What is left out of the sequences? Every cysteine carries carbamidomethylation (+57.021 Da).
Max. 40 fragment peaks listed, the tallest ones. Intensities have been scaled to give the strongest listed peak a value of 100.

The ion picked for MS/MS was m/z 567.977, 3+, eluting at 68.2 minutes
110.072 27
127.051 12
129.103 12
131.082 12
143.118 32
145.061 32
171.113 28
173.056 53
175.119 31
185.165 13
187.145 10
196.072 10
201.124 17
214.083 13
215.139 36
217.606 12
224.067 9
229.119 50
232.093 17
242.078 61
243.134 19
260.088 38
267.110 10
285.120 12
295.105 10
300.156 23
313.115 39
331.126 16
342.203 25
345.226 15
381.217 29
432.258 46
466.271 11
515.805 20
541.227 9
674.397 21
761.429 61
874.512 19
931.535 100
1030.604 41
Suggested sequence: DGSAVEIVGLSK(gg)SAVR (prob. 99%)
PTMs: a diglycine remnant of ubiquitin on K12
Monoisotopic mass: 1700.9057 Da
Matched intensity: 85%
Bond coverage: 11 of 15
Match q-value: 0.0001
From protein: Glycogen debranching enzyme (AGL, P35573)
Order taken from the database: D1-G2, V5-I7, A14-V15
Fragment annotation: int(AV-CO) (143.118); a2 (145.061); int(AV) (171.113); b2 (173.056); y1 (175.119); int(LS) (201.124); int(EI-CO) (215.139); int(VE) (229.119); a3 (232.093); b3-H2O (242.078); int(EI) (243.134); b3 (260.088); int(AVE) (300.156); b4-H2O (313.115); b4 (331.126); int(VEI) (342.203); y3 (345.226); y6^2 (381.217); y4 (432.258); y8^2 (466.271); y9^2 (515.805); b6-H2O (541.227); y5 (674.397); y6 (761.429); y7 (874.512); y8 (931.535); y9 (1030.604)

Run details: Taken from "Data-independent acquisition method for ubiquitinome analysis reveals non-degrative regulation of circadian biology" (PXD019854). Organism: Homo sapiens. Recorded for this sample: strain: U2OS; material: cells; treatment: MG132 (proteasome inhibitor); dose: 10 µM; time: 4 h; medium: DMEM with 10% fetal bovine serum; extract: diGly (K-ε-GG) antibody enrichment; fraction: pool P2. The proteins were cleaved with trypsin. Spectra from Q Exactive, fragmentation method HCD.